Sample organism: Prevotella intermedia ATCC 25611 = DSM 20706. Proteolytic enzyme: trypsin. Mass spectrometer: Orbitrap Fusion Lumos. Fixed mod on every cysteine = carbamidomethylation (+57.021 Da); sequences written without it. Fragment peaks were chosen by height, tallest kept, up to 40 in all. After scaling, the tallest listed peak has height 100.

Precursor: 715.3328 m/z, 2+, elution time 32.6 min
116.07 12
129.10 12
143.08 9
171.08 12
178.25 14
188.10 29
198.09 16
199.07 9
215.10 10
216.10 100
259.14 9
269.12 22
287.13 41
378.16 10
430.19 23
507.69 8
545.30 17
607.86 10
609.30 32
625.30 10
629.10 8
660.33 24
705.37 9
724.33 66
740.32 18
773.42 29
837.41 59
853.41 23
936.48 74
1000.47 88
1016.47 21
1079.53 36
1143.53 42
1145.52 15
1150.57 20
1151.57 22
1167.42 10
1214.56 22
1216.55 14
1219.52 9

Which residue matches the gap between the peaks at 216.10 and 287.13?
The residue mass of alanine (A) is 71.04, which matches the gap of 71.03.

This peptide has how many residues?
12 residues in total.

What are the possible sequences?
NTAE[Methyl]YIDSVM[Oxidation]TR
Conf.: fairly high

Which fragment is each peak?
216.10	b(2)
1000.47	y(8)
936.48	y(8)-CH4SO
724.33	y(6)
837.41	y(7)
1143.53	y(9)
287.13	b(3)
1079.53	y(9)-CH4SO
609.30	y(5)
773.42	y(7)-CH4SO
188.10	a(2)
660.33	y(6)-CH4SO
430.19	b(4)
269.12	b(3)-H2O
1151.57	y(10)-CH4SO isotope
1214.56	y(10)
1150.57	y(10)-CH4SO
545.30	y(5)-CH4SO
198.09	b(2)-H2O
378.16	int. AE[Methyl]Y
215.10	int. AE[Methyl]
259.14	a(3)
199.07	b(2)-NH3

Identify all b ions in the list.
b2, b3 and b4.

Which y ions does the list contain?
y5, y6, y7, y8, y9 and y10.

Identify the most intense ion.
m/z 216.10 is labelled b(2), which refers to the first 2 residues (NT), charge 1+.

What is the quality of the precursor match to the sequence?
From the calculated m/z, 715.3350, an error of -3.1 ppm follows.